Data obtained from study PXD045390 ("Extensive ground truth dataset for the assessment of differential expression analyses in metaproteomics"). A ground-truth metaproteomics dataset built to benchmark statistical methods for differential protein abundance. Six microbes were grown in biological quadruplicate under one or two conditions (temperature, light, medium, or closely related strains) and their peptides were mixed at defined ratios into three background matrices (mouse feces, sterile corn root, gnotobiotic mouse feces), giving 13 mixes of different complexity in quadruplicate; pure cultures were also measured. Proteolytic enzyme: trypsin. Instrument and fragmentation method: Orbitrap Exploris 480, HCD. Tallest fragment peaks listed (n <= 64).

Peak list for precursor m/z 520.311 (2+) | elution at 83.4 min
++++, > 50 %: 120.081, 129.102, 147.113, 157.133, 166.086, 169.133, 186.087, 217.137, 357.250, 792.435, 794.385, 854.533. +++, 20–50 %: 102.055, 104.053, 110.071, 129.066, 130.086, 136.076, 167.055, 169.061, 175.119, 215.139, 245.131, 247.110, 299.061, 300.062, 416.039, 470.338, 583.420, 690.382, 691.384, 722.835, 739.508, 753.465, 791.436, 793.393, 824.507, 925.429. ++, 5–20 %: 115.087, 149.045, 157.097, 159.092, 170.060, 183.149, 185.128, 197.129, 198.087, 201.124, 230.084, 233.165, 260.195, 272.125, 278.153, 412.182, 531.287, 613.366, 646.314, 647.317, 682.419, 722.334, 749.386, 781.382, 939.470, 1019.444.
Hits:
  GQDGVLLPLK | 0.99
Modified residues: none
Molecular formula: C47H82N12O14
Bond coverage: 7 of 9
Observed mass: 1038.607 Da
Order not shown by the fragments: G1-Q2, G4-V5
Peak identities:
ion	m/z
y1+	147.11
y2+	260.20
y3+	357.25
y4+	470.34
y5+	583.42
y7+	739.51
y8+	854.53
b2+	186.09
y1-H2O+	129.10
y1-NH3+	130.09
b2-NH3+	169.06
internal DGV	272.13